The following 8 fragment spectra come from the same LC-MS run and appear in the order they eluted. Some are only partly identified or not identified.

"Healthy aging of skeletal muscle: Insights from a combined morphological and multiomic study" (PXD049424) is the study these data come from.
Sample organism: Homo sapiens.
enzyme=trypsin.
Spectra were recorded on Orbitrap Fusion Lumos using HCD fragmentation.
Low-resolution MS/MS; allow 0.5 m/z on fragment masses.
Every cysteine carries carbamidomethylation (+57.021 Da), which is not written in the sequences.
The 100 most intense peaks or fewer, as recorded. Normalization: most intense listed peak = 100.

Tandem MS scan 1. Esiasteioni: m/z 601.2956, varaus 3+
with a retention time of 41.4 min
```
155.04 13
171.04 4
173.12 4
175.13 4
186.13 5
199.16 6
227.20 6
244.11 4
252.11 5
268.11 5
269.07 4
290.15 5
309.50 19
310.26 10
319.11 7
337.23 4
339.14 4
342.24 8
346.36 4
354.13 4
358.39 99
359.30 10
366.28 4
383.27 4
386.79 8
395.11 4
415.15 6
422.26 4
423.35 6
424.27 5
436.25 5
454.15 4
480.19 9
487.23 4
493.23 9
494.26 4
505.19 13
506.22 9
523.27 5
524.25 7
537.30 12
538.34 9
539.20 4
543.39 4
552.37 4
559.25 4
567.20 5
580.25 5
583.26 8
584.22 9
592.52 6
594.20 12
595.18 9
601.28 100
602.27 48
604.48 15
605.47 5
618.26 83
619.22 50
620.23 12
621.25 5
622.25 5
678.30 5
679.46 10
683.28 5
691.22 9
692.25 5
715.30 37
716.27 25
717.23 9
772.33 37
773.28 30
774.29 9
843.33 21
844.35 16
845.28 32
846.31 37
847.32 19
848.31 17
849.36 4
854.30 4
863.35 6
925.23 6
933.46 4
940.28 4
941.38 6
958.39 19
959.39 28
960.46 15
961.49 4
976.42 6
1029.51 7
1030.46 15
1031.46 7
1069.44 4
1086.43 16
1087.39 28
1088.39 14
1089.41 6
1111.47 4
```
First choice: [Gln->pyro-Glu]-QDM[Oxidation]IIDKLNGNSTPEK (very weak, 35%)
Assignments:
846.31  y8
959.39  y9
480.19  y9²⁺
1087.39  y10
487.23  b4
843.33  b7
583.26  b5-NH3
847.32  y8 13C
960.46  y9 13C
1088.39  y10 13C

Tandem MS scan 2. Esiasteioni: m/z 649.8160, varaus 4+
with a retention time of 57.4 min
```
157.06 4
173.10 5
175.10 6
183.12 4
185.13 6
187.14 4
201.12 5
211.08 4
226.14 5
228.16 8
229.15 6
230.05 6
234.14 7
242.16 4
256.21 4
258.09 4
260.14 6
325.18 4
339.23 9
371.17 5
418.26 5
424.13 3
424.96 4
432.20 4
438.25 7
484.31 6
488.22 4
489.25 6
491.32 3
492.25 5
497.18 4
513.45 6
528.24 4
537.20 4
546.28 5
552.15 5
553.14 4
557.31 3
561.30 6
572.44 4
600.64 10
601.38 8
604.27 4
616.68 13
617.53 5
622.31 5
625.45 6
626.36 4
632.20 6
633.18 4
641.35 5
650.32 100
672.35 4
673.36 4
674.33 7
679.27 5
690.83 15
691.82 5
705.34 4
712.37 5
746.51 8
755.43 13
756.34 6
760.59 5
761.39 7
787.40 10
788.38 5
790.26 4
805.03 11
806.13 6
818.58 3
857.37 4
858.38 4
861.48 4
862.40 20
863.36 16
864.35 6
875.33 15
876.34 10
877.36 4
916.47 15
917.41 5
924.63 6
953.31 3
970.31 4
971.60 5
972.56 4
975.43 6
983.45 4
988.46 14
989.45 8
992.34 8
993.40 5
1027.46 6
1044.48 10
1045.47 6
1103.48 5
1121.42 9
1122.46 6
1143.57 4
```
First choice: DGGSPIKGYIVEMQEEGTTDWKR (very strong, 99%)
Bond coverage: 14 of 22; Protein: Titin (TTN, Q8WZ42); Order not fixed by the main ion series: D1-G2, G3-K7, E12-M13, G17-T18, W21-K22
Assignments:
175.10  y1
489.25  y3
604.27  y4
705.34  y5
863.36  y7
432.20  y7²⁺
992.34  y8
1121.42  y9
561.30  y9²⁺
755.43  y12²⁺
805.03  y13²⁺
861.48  y14²⁺
971.60  y16²⁺
173.10  b2
712.37  b8
875.33  b9
438.25  b9²⁺
988.46  b10
674.33  b13²⁺
157.06  y1-H2O
1103.48  y9-H2O
857.37  b9-H2O
690.83  y11²⁺ or y17³⁺
864.35  y7 13C
876.34  b9 13C
989.45  b10 13C
993.40  y8 13C
1122.46  y9 13C

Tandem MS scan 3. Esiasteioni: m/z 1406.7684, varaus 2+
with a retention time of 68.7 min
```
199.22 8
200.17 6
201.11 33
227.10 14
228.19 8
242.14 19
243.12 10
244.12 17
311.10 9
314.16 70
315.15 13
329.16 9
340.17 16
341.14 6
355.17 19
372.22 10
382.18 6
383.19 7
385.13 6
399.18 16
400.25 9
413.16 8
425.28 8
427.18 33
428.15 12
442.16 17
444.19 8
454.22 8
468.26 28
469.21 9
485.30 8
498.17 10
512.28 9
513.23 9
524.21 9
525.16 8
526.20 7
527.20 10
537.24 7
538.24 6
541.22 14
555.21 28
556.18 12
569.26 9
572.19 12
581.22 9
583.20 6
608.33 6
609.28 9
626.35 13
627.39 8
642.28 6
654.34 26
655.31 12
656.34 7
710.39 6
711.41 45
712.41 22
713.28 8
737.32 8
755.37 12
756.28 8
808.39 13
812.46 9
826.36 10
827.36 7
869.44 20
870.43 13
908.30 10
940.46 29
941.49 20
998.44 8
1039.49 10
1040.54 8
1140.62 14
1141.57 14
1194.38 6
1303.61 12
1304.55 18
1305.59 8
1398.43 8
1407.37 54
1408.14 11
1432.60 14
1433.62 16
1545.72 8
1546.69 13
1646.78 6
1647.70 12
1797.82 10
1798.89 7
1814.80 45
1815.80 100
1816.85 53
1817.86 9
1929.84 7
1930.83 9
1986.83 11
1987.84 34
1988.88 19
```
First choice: AELIQVTAGDPATLEYTVAGTPELKPK (strong, 90%)
Bond coverage: 22 of 26; Protein: Titin (TTN, Q8WZ42); Order not fixed by the main ion series: A1-E2, P11-A12, P22-E23, P26-K27
Assignments:
244.12  y2
372.22  y3
485.30  y4
711.41  y6
812.46  y7
869.44  y8
940.46  y9
1039.49  y10
1140.62  y11
1303.61  y12
1432.60  y13
1545.72  y14
1646.78  y15
1814.80  y17
1929.84  y18
201.11  b2
314.16  b3
427.18  b4
555.21  b5
654.34  b6
755.37  b7
826.36  b8
998.44  b10
227.10  y2-NH3
355.17  y3-NH3
468.26  y4-NH3
1797.82  y17-NH3
537.24  b5-H2O
737.32  b7-H2O
808.39  b8-H2O
399.18  a4
527.20  a5
626.35  a6
428.15  b4 13C
469.21  y4-NH3 13C
556.18  b5 13C
655.31  b6 13C
712.41  y6 13C
870.43  y8 13C
941.49  y9 13C
1040.54  y10 13C
1433.62  y13 13C
1798.89  y17-NH3 13C
1930.83  y18 13C

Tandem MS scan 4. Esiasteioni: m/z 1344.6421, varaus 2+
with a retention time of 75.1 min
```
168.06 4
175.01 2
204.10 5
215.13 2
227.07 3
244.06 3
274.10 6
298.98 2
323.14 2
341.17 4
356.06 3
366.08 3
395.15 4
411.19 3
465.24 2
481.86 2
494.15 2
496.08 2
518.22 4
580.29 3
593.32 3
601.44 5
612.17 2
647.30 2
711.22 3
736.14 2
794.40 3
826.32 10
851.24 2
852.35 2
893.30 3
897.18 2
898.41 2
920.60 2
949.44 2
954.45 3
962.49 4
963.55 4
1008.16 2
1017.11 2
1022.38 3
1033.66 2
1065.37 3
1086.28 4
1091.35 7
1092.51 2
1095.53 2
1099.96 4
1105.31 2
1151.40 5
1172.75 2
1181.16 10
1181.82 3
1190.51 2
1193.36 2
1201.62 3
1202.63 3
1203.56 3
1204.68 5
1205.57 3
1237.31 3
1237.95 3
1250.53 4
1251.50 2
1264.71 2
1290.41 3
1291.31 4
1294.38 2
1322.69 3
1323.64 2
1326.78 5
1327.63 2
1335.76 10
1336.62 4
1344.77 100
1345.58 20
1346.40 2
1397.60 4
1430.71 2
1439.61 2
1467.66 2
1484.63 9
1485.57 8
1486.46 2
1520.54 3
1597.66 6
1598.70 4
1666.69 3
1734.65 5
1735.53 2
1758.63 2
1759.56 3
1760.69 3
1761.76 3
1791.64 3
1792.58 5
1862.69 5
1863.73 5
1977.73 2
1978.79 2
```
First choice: TLLHDMDAGHLSFVEEVFENQTR (very strong, 99%)
Bond coverage: 19 of 22; Protein: Dysferlin (DYSF, O75923); Order not fixed by the main ion series: T1-L2, N20-T22
Assignments:
175.01  y1
518.22  y4
647.30  y5
794.40  y6
893.30  y7
1022.38  y8
1151.40  y9
1250.53  y10
1397.60  y11
1484.63  y12
1597.66  y13
1734.65  y14
1791.64  y15
1862.69  y16
1977.73  y17
1181.16  y20²⁺
1237.95  y21²⁺
215.13  b2
465.24  b4
580.29  b5
711.22  b6
826.32  b7
897.18  b8
954.45  b9
1091.35  b10
1666.69  b15
1467.66  y12-NH3
1335.76  p-H2O²⁺
1092.51  b10 13C
1251.50  y10 13C
1485.57  y12 13C
1598.70  y13 13C
1735.53  y14 13C
1863.73  y16 13C
1978.79  y17 13C

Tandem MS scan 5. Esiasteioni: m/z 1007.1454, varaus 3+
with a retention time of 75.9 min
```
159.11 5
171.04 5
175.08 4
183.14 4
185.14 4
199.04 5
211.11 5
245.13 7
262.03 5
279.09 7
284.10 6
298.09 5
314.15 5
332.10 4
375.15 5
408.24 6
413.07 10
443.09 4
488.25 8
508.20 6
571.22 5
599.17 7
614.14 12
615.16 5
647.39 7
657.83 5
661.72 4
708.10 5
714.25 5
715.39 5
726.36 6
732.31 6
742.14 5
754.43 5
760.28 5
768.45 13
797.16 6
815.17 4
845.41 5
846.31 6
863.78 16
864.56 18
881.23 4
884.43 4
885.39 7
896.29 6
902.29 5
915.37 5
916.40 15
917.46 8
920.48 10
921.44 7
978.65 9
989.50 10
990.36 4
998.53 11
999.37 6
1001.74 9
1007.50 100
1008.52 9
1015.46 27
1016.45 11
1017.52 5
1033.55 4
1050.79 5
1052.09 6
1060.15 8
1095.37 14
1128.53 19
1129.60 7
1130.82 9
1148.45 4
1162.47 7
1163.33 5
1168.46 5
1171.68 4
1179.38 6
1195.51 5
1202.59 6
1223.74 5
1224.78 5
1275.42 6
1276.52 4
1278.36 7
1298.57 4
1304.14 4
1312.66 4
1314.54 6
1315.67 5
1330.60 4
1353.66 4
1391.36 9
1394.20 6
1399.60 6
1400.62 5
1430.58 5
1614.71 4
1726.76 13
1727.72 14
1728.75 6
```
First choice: QSDENGEAAYDLPAEDWIVANKDLIDK (very strong, 99%)
Bond coverage: 15 of 26; Protein: Myosin-binding protein C, slow-type (MYBPC1, Q00872); Order not fixed by the main ion series: Q1-N5, Y10-D11, P13-D16, N21-D23, D26-K27
Assignments:
262.03  y2
375.15  y3
488.25  y4
845.41  y7
916.40  y8
1015.46  y9
508.20  y9²⁺
1128.53  y10
657.83  y11²⁺
1726.76  y15
863.78  y15²⁺
920.48  y16²⁺
1095.37  y19²⁺
1130.82  y20²⁺
1195.51  y21²⁺
1223.74  y22²⁺
760.28  b7
902.29  b9
714.25  y6-NH3
443.09  b4-NH3
742.14  b7-H2O
1275.42  b12-H2O
614.14  b6-NH3 or y16³⁺
159.11  imm. W
917.46  y8 13C
1016.45  y9 13C
1129.60  y10 13C
1276.52  b12-H2O 13C
1727.72  y15 13C

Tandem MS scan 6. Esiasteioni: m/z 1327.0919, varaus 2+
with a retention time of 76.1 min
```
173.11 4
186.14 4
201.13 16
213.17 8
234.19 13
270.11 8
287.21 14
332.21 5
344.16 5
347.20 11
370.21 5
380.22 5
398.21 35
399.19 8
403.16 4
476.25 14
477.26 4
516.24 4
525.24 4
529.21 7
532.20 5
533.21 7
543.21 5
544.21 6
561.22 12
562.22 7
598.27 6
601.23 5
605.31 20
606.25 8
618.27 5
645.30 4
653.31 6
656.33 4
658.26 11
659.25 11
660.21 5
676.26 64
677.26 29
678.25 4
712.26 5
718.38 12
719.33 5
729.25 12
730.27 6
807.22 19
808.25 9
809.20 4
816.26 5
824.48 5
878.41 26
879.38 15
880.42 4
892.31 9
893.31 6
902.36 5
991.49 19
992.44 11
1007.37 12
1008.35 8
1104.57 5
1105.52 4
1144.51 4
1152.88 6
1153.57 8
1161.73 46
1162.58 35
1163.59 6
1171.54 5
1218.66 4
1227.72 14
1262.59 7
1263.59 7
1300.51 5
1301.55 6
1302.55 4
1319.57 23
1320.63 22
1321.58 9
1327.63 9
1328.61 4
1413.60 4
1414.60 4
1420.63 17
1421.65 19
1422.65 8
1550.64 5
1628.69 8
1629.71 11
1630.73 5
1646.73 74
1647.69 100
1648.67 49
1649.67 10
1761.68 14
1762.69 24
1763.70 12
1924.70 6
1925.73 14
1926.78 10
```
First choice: AEMPDGQYDPETGTGLLCIEELSK (strong, 90%)
Bond coverage: 17 of 23; Protein: Myomesin-3 (MYOM3, Q5VTT5); Order not fixed by the main ion series: A1-E2, P4-D5, P10-E11, T14-L16, S23-K24
Assignments:
234.19  y2
347.20  y3
476.25  y4
605.31  y5
718.38  y6
878.41  y7
991.49  y8
1262.59  y11
1319.57  y12
1420.63  y13
1646.73  y15
1761.68  y16
201.13  b2
332.21  b3
544.21  b5
601.23  b6
729.25  b7
892.31  b8
1007.37  b9
1144.51  y10-NH3
1301.55  y12-H2O
1628.69  y15-H2O
1629.71  y15-NH3
712.26  b7-NH3
173.11  a2
516.24  a5
1161.73  y10 or y21²⁺
477.26  y4 13C
606.25  y5 13C
719.33  y6 13C
730.27  b7 13C
879.38  y7 13C
893.31  b8 13C
992.44  y8 13C
1008.35  b9 13C
1320.63  y12 13C
1421.65  y13 13C
1630.73  y15-NH3 13C

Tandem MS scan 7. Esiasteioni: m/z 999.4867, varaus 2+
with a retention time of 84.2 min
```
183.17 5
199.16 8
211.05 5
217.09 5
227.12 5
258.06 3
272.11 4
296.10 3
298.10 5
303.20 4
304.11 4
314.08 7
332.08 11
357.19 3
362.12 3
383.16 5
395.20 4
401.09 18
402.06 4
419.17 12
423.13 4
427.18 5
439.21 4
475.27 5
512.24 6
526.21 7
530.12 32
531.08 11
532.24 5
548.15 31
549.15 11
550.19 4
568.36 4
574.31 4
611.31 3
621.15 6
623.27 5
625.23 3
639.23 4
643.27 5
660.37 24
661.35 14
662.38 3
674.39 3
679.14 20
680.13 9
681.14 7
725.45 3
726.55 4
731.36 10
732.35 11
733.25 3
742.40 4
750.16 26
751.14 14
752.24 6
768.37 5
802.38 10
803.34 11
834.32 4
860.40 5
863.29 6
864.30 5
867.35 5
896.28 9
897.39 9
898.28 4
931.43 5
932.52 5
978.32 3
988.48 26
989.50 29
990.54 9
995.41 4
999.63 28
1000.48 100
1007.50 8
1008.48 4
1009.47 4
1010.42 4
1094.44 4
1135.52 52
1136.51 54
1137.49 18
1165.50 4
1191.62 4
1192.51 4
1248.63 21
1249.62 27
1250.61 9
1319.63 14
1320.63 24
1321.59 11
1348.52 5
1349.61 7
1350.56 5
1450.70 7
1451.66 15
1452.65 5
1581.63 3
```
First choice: [Acetyl]-SSDSEMAIFGEAAPFLRK (very strong, 99%)
Bond coverage: 13 of 17; Order not fixed by the main ion series: S1-S2, P14-L16, R17-K18
Assignments:
303.20  y2
660.37  y5
731.36  y6
802.38  y7
931.43  y8
988.48  y9
1135.52  y10
568.36  y10²⁺
1248.63  y11
1319.63  y12
1450.70  y13
217.09  b2
332.08  b3
419.17  b4
548.15  b5
679.14  b6
750.16  b7
863.29  b8
643.27  y5-NH3
314.08  b3-H2O
401.09  b4-H2O
530.12  b5-H2O
531.08  b5-H2O 13C
549.15  b5 13C
680.13  b6 13C
751.14  b7 13C

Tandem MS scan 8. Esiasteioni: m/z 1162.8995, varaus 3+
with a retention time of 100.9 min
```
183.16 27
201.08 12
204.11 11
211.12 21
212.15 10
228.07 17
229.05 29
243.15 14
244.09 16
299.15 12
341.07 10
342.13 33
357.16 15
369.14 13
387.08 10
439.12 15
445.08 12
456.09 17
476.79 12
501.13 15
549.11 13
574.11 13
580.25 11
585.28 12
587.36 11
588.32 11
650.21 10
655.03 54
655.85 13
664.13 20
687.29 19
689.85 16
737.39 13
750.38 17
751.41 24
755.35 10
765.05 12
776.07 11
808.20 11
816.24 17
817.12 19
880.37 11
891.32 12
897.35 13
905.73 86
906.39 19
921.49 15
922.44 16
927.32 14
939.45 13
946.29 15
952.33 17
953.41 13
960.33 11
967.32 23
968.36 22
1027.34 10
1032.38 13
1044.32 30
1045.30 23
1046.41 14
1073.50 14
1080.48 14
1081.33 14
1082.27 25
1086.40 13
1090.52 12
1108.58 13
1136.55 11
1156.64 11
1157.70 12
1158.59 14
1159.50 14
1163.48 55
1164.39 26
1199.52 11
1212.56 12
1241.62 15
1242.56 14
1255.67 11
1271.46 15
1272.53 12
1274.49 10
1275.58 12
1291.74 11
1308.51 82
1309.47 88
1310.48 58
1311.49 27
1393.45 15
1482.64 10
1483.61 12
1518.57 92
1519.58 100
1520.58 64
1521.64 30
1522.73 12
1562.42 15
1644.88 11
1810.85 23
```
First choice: SNDKELEEVNLNNIQDIPIPMLSELCEAMK (strong, 90%)
Bond coverage: 14 of 29; Protein: Tropomodulin-4 (TMOD4, Q9NZQ9); Order not fixed by the main ion series: S1-K4, E8-V9, I14-I17, P18-I19, P20-M21, L25-K30
Assignments:
751.41  y6
880.37  y7
967.32  y8
1080.48  y9
1308.51  y11
655.03  y11²⁺
1518.57  y13
1108.58  y19²⁺
445.08  b4
574.11  b5
687.29  b6
816.24  b7
1044.32  b9
1158.59  b10
750.38  b13²⁺
927.32  b8-H2O
1027.34  b9-NH3
1482.64  b13-NH3
1271.46  b11 or y22²⁺
1045.30  b9 13C
1483.61  b13-NH3 13C
1519.58  y13 13C